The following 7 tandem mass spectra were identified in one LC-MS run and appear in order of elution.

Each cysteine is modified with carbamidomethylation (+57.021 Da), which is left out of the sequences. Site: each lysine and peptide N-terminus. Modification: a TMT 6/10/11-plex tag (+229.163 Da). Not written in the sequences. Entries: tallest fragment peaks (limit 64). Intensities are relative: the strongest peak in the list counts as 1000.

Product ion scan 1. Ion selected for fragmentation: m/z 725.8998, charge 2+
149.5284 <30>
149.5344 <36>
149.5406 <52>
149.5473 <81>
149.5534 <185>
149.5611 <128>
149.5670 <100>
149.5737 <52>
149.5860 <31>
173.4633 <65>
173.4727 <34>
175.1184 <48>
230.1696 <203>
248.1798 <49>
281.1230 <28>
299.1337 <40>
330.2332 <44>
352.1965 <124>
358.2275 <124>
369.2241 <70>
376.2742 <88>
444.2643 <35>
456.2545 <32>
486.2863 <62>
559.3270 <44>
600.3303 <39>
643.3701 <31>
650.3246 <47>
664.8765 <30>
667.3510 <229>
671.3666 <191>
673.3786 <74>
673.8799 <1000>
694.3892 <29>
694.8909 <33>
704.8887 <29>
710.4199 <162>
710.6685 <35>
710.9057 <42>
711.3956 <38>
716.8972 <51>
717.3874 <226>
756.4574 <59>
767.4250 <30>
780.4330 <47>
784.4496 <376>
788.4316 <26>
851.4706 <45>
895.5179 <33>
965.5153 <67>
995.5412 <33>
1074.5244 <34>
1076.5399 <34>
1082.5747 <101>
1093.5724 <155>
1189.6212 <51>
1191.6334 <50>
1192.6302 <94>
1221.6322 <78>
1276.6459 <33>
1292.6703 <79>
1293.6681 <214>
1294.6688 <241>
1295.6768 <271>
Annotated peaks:
mz,ion
175.1184,y1+
369.2241,y3+
456.2545,y4+
667.3510,y6+
780.4330,y7+
851.4706,y8+
965.5153,y9+
1093.5724,y10+
358.2275,b1+
486.2863,b2+
600.3303,b3+
671.3666,b4+
784.4496,b5+
995.5412,b7+
1082.5747,b8+
352.1965,y3-NH3+
650.3246,y6-NH3+
1076.5399,y10-NH3+
767.4250,b5-NH3+
330.2332,a1+
643.3701,a4+
756.4574,a5+
716.8972,p-H2O++
717.3874,p-NH3++
281.1230,internal-PNS-H2O
299.1337,internal-PNS
230.1696,cleaved tag
Best candidate: QQNAIPNSPPR, probability 99%
Share of listed intensity explained: 41%
Cleavages seen: 8 of 10

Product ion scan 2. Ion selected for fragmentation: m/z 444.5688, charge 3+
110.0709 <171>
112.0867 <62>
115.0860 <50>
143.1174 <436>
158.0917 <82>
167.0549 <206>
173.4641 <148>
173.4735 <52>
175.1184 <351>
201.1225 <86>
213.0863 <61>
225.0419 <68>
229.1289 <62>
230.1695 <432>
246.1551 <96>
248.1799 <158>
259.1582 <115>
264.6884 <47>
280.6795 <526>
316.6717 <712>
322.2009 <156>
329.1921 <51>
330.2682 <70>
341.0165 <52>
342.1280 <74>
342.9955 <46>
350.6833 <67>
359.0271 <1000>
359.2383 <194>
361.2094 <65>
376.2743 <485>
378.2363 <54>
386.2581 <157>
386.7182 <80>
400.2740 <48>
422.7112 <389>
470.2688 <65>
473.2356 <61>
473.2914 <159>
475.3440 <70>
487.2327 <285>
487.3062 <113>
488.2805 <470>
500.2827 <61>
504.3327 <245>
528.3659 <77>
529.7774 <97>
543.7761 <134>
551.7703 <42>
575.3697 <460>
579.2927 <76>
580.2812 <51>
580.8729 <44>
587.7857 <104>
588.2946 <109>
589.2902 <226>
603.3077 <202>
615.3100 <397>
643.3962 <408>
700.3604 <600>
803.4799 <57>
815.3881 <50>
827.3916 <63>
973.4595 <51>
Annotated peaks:
mz,ion
175.1184,y1+
246.1551,y2+
359.2383,y3+
488.2805,y4+
603.3077,y5+
700.3604,y6+
350.6833,y6++
815.3881,y7+
361.2094,b1+
259.1582,b2++
316.6717,b3++
422.7112,b5++
973.4595,b6+
487.2327,b6++
543.7761,b7++
579.2927,b8++
158.0917,y1-NH3+
229.1289,y2-NH3+
470.2688,y4-H2O+
500.2827,b2-NH3+
615.3100,b3-NH3+
827.3916,b5-NH3+
342.1280,internal-PDE
112.0867,R-NH3 immonium
230.1695,cleaved tag
Best candidate: MRDPDELAR, probability 99%
Share of listed intensity explained: 44%
Cleavages seen: 8 of 8

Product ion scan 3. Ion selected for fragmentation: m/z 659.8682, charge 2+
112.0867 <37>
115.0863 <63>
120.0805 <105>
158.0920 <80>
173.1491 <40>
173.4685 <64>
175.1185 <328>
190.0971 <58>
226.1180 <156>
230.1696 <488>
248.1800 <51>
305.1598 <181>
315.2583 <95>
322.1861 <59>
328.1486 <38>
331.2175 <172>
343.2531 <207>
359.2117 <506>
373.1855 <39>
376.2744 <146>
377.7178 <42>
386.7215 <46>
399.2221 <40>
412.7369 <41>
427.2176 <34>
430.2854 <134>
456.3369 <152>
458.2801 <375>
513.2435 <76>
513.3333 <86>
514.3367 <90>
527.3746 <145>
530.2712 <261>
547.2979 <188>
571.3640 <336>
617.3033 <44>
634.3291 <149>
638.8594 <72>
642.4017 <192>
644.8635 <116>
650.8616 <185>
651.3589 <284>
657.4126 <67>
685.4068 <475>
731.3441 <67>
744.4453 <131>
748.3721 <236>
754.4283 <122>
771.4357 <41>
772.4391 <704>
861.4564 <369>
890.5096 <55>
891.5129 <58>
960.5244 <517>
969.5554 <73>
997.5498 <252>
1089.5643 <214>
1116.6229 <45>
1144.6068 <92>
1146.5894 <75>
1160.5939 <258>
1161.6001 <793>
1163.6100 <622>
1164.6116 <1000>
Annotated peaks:
mz,ion
175.1185,y1+
322.1861,y2+
547.2979,y4+
634.3291,y5+
748.3721,y6+
861.4564,y7+
960.5244,y8+
359.2117,b1+
458.2801,b2+
571.3640,b3+
685.4068,b4+
772.4391,b5+
997.5498,b7+
158.0920,y1-NH3+
305.1598,y2-NH3+
530.2712,y4-NH3+
617.3033,y5-NH3+
731.3441,y6-NH3+
754.4283,b5-H2O+
331.2175,a1+
430.2854,a2+
657.4126,a4+
744.4453,a5+
969.5554,a7+
650.8616,p-H2O++
651.3589,p-NH3++
226.1180,internal-PQ
373.1855,internal-PQF
112.0867,R-NH3 immonium
120.0805,F immonium
230.1696,cleaved tag
Best candidate: EVLNSPQFR, probability 99%
Share of listed intensity explained: 58%
Cleavages seen: 7 of 8

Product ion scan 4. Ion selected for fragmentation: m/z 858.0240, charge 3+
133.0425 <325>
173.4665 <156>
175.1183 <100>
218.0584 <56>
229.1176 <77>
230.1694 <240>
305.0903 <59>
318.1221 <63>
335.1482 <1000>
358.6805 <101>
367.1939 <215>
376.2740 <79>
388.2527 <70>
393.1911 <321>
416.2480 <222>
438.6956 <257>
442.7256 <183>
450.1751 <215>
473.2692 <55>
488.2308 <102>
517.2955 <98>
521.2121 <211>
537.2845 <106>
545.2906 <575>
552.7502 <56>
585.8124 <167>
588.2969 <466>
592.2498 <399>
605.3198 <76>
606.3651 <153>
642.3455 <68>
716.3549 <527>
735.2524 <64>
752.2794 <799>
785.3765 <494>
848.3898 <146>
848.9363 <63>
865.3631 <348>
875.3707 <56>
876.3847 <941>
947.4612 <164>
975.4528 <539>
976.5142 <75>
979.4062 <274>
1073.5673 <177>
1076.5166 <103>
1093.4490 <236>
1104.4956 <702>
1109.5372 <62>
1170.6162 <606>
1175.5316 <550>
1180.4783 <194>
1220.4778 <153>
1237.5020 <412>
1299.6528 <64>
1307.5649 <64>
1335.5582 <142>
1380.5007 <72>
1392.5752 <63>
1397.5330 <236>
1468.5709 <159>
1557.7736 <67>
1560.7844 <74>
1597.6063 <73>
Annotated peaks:
mz,ion
175.1183,y1+
335.1482,y2+
450.1751,y3+
521.2121,y4+
592.2498,y5+
752.2794,y6+
865.3631,y7+
979.4062,y8+
1093.4490,y9+
1180.4783,y10+
1237.5020,y11+
1397.5330,y12+
1468.5709,y13+
1597.6063,y14+
416.2480,b1+
473.2692,b2+
588.2969,b3+
716.3549,b4+
876.3847,b5+
975.4528,b6+
1104.4956,b7+
1175.5316,b8+
1335.5582,b9+
1392.5752,b10+
318.1221,y2-NH3+
735.2524,y6-NH3+
1220.4778,y11-NH3+
1380.5007,y12-NH3+
388.2527,a1+
848.3898,a5+
947.4612,a6+
1307.5649,a9+
218.0584,internal-CG
229.1176,internal-VE
305.0903,internal-CGS
133.0425,C(cam) immonium
230.1694,cleaved tag
Best candidate: WGDQCVEACGSNNLCAADCR, probability 99%
Share of listed intensity explained: 70%
Cleavages seen: 19 of 19
Another precursor seems to contribute: WEPPPGTDTEK, 2+, precursor 857.96. Ions: y1+ 376.2740, b2+ 545.2906, y3+ 606.3651, b3+ 642.3455, y7+ 976.5142, y8+ 1073.5673, b8+ 1109.5372, y9+ 1170.6162, y10+ 1299.6528

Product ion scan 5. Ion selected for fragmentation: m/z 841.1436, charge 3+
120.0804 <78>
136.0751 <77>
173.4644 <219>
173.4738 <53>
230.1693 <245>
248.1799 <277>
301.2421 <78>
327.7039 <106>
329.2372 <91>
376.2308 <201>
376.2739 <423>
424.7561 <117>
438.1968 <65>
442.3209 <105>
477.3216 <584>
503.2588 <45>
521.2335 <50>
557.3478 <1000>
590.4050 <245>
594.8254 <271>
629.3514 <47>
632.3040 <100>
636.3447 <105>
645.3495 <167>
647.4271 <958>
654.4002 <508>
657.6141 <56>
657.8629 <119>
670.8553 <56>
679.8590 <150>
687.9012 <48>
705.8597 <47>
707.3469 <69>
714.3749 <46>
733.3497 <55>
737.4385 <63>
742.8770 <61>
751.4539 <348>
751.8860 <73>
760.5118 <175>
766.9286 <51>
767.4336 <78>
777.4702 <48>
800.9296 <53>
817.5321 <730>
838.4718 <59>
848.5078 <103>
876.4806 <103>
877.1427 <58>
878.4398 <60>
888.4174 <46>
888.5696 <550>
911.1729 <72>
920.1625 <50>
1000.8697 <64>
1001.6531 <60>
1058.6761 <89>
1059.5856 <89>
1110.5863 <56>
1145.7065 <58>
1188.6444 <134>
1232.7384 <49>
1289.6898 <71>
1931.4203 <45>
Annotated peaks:
mz,ion
376.2739,y1+
477.3216,y2+
590.4050,y3+
647.4271,y4+
760.5118,y5+
817.5321,y6+
888.5696,y7+
1001.6531,y8+
1058.6761,y9+
1145.7065,y10+
1232.7384,y11+
329.2372,b1+
442.3209,b2+
557.3478,b3+
654.4002,b4+
751.4539,b5+
848.5078,b6+
1188.6444,b9+
1289.6898,b10+
301.2421,a1+
438.1968,internal-PPNE
503.2588,internal-PPPPN
632.3040,internal-PPPPNE
230.1693,cleaved tag
Best candidate: VIDPPPPNETSSGIAGLGLTK, probability 99%
Share of listed intensity explained: 66%
Cleavages seen: 18 of 20

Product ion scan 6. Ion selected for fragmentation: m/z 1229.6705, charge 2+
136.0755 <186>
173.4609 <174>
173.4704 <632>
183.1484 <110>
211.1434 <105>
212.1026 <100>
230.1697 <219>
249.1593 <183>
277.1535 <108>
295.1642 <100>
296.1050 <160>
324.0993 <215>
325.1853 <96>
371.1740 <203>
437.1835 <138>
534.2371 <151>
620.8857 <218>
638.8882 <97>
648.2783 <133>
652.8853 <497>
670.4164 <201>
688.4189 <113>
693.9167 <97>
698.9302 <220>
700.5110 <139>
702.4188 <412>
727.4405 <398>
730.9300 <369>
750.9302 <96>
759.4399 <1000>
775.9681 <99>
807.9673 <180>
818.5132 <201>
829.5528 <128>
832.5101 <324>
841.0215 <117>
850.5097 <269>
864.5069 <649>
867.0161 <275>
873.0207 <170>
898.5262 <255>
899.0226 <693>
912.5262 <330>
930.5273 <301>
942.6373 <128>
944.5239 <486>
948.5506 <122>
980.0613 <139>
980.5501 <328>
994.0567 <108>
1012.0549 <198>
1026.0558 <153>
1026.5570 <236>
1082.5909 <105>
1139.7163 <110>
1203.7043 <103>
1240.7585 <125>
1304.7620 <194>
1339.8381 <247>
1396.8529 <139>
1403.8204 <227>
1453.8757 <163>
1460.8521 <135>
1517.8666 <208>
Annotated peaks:
mz,ion
295.1642,y2+
700.5110,b2+
829.5528,b3+
942.6373,b4+
1203.7043,b6+
1304.7620,b7+
1403.8204,b8+
702.4188,b8++
1460.8521,b9+
730.9300,b9++
1517.8666,b10+
759.4399,b10++
807.9673,b11++
864.5069,b12++
944.5239,b13++
1026.0558,b14++
1082.5909,b15++
277.1535,y2-H2O+
1139.7163,b6-CH4SO+
1240.7585,b7-CH4SO+
1339.8381,b8-CH4SO+
1396.8529,b9-CH4SO+
1453.8757,b10-CH4SO+
750.9302,b10-NH3++
212.1026,internal-GGP
325.1853,internal-GGPL
371.1740,internal-PLC
437.1835,internal-LCY
534.2371,internal-PLCY
136.0755,Y immonium
230.1697,cleaved tag
1026.5570,b14++ M+1
Best candidate: IKELM[Oxidation]NTVGGPLCYIYI, probability 99%
Share of listed intensity explained: 48%
Cleavages seen: 13 of 16

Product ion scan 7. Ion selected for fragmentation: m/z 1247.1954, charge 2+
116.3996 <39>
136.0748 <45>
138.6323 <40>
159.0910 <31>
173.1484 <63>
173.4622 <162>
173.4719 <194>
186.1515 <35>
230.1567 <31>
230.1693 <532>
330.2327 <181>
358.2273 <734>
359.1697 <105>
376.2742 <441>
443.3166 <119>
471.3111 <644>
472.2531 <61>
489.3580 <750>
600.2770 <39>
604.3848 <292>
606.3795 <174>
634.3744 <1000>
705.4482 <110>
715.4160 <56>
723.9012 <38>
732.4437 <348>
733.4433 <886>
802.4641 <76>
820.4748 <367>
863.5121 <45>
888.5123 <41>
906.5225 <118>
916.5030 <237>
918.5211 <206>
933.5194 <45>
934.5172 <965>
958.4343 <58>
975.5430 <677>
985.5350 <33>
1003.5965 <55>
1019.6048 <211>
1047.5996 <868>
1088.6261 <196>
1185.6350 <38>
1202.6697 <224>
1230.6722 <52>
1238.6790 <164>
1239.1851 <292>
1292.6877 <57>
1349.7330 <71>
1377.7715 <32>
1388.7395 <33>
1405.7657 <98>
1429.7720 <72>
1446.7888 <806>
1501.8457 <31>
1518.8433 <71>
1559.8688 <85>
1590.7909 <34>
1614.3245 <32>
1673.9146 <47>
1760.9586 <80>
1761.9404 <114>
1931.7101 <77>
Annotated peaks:
mz,ion
376.2742,y1+
489.3580,y2+
604.3848,y3+
732.4437,y4+
918.5211,y5+
975.5430,y6+
1088.6261,y7+
1202.6697,y8+
1349.7330,y9+
1446.7888,y10+
723.9012,y10++
1559.8688,y11+
1673.9146,y12+
1760.9586,y13+
358.2273,b1+
471.3111,b2+
634.3744,b3+
733.4433,b4+
820.4748,b5+
934.5172,b6+
1047.5996,b7+
1405.7657,b10+
1518.8433,b11+
1761.9404,b13+
715.4160,y4-NH3+
1185.6350,y8-NH3+
1429.7720,y10-NH3+
802.4641,b5-H2O+
916.5030,b6-H2O+
1388.7395,b10-NH3+
330.2327,a1+
443.3166,a2+
606.3795,a3+
705.4482,a4+
906.5225,a6+
1019.6048,a7+
1377.7715,a10+
1238.6790,p-NH3++
359.1697,internal-PFN
472.2531,internal-NLPF
136.0748,Y immonium
159.0910,W immonium
230.1693,cleaved tag
1239.1851,p-NH3++ M+1
Best candidate: QLYVSNLPFNIGWQDLK, probability 99%
Share of listed intensity explained: 92%
Cleavages seen: 16 of 16

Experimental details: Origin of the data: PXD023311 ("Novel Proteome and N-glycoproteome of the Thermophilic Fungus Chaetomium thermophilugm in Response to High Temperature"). The origin of the sample is Thermochaetoides thermophila. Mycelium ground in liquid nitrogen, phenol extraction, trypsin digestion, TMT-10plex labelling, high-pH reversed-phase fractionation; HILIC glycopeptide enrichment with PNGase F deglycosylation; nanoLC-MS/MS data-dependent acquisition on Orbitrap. Sample details: strain: CGMCC 3.17990; material: mycelium; medium: CCM medium; time: 3 days growth; temperature: 30, 50 and 55 °C mixed in one TMT set; fraction: 7. Enzymatic digestion was performed using trypsin. Instrument: Q Exactive Plus (fragmentation by HCD).